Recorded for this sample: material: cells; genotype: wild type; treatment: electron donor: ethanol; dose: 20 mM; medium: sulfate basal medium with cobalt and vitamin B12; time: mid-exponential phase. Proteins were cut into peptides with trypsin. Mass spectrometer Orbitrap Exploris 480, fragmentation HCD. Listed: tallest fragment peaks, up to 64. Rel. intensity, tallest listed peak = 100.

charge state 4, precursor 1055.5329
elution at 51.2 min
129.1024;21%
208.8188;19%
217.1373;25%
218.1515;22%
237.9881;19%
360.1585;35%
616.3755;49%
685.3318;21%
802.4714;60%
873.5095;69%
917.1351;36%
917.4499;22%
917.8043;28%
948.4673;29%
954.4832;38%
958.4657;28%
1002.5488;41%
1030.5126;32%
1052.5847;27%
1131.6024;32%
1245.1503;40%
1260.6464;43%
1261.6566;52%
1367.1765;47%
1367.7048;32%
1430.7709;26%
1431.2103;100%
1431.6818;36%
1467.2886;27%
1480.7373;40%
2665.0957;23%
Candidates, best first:
  LMDLALEERDHATASFLKWFIDEQVEEEASVADVIAK	low
Fragment annotation:
218.15: y2
616.38: y6
802.47: y8
873.51: y9
1002.55: y10
1131.60: y11
1260.65: y12
360.16: b3
129.10: y1-H2O
948.47: b17-H2O++
217.14: a2
1261.66: y12 M+1